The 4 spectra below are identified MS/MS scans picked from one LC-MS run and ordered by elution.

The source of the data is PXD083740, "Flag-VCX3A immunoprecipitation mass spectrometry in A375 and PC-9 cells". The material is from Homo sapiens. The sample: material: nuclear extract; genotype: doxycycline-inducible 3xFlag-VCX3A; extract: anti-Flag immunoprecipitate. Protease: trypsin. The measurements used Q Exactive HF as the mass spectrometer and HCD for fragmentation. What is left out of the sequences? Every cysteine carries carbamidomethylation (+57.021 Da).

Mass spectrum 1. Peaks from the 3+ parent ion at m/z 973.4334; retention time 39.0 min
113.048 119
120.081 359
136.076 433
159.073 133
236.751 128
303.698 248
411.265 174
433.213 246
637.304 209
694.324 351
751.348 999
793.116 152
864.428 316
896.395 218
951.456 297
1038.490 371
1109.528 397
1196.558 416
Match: GRGGGGSFGYSYGGGSGGGFSASSLGGGFGGGSR (confidence 90%)
Modifications: none
Protein: Keratin, type I cytoskeletal 9 (KRT9, P35527)
Order not fixed by the main ion series: G1-Y10, S11-F20, G28-F29, G30-R34
Annotation:
113.048 119 ?
120.081 359 F immonium
136.076 433 Y immonium
159.073 133 ?
236.751 128 ?
303.698 248 ?
411.265 174 ?
433.213 246 y5
637.304 209 y7
694.324 351 y8
751.348 999 y9
793.116 152 ?
864.428 316 y10
896.395 218 b10
951.456 297 y11
1038.490 371 y12
1109.528 397 y13
1196.558 416 y14

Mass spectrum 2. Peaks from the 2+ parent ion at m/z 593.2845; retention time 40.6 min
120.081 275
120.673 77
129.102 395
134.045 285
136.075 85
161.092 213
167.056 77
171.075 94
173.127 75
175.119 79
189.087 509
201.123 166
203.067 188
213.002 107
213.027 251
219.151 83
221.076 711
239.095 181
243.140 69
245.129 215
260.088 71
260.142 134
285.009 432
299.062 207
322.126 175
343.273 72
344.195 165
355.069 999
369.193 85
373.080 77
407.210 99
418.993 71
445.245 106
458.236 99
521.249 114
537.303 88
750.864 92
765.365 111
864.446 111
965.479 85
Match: MKFNPFVTSD (confidence 99%)
Modifications: none
Order not fixed by the main ion series: M1-K2, P5-F6
Annotation:
120.081 275 F immonium
120.673 77 ?
129.102 395 ?
134.045 285 y1
136.075 85 ?
161.092 213 ?
167.056 77 ?
171.075 94 ?
173.127 75 ?
175.119 79 ?
189.087 509 ?
201.123 166 ?
203.067 188 y2-H2O
213.002 107 ?
213.027 251 ?
219.151 83 ?
221.076 711 y2
239.095 181 ?
243.140 69 ?
245.129 215 ?
260.088 71 ?
260.142 134 b2
285.009 432 ?
299.062 207 ?
322.126 175 y3
343.273 72 ?
344.195 165 int PFV
355.069 999 ?
369.193 85 ?
373.080 77 ?
407.210 99 b3
418.993 71 ?
445.245 106 int PFVT
458.236 99 int NPFV
521.249 114 b4
537.303 88 ?
750.864 92 ?
765.365 111 b6
864.446 111 b7
965.479 85 b8

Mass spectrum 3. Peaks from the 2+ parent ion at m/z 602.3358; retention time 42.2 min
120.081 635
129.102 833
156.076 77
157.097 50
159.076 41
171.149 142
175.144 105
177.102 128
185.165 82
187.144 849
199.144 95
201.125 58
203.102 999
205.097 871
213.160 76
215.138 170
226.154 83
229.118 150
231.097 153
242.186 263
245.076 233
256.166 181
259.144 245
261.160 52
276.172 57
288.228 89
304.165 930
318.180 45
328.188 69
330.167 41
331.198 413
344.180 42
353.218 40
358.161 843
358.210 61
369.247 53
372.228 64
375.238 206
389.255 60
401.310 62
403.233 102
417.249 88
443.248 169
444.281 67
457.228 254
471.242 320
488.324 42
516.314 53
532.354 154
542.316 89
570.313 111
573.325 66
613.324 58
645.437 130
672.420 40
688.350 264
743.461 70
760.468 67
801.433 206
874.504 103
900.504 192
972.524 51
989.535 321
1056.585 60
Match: FGVVLDEIKPS (confidence 99%)
Modifications: none
Protein: Coatomer subunit epsilon (COPE, O14579)
Order not fixed by the main ion series: P10-S11
Annotation:
120.081 635 F immonium
129.102 833 int GV-CO
156.076 77 ?
157.097 50 int GV
159.076 41 ?
171.149 142 int VV-CO
175.144 105 ?
177.102 128 a2
185.165 82 int VL-CO
187.144 849 ?
199.144 95 int VV
201.125 58 int LD-CO
203.102 999 y2
205.097 871 b2
213.160 76 int VL
215.138 170 ?
226.154 83 int KP
229.118 150 int LD
231.097 153 ?
242.186 263 int IK
245.076 233 int DE
256.166 181 int GVV
259.144 245 ?
261.160 52 ?
276.172 57 a3
288.228 89 ?
304.165 930 b3
318.180 45 ?
328.188 69 int VLD
330.167 41 ?
331.198 413 y3
344.180 42 ?
353.218 40 ?
358.161 843 int LDE
358.210 61 ?
369.247 53 int GVVL
372.228 64 ?
375.238 206 a4
389.255 60 ?
401.310 62 ?
403.233 102 b4
417.249 88 ?
443.248 169 ?
444.281 67 y4
457.228 254 int VLDE
471.242 320 int LDEI
488.324 42 a5
516.314 53 b5
532.354 154 ?
542.316 89 ?
570.313 111 ?
573.325 66 y5
613.324 58 ?
645.437 130 ?
672.420 40 ?
688.350 264 y6
743.461 70 ?
760.468 67 ?
801.433 206 y7
874.504 103 ?
900.504 192 y8
972.524 51 ?
989.535 321 ?
1056.585 60 y10

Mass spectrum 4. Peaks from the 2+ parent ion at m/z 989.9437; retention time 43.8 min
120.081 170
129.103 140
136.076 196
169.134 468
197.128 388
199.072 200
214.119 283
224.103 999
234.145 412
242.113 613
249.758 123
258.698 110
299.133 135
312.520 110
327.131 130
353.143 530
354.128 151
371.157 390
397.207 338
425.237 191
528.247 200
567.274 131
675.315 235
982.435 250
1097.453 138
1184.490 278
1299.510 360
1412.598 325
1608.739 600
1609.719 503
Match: [Delta:H(2)C(2)]-NTEPVLDSDGSYFMYSK (confidence 85%)
Modifications: an acetaldehyde adduct on the N-terminus
Order not fixed by the main ion series: N1-T2, P4-V5, G10-Y12, S16-K17
Annotation:
120.081 170 F immonium
129.103 140 y1-H2O
136.076 196 Y immonium
169.134 468 int PV-CO
197.128 388 int PV
199.072 200 ?
214.119 283 a2
224.103 999 b2-H2O
234.145 412 y2
242.113 613 b2
249.758 123 ?
258.698 110 ?
299.133 135 ?
312.520 110 ?
327.131 130 ?
353.143 530 b3-H2O
354.128 151 b3-NH3
371.157 390 b3
397.207 338 y3
425.237 191 int PVLD
528.247 200 y4
567.274 131 b5
675.315 235 y5
982.435 250 y8
1097.453 138 y9
1184.490 278 y10
1299.510 360 y11
1412.598 325 y12
1608.739 600 y14
1609.719 503 ?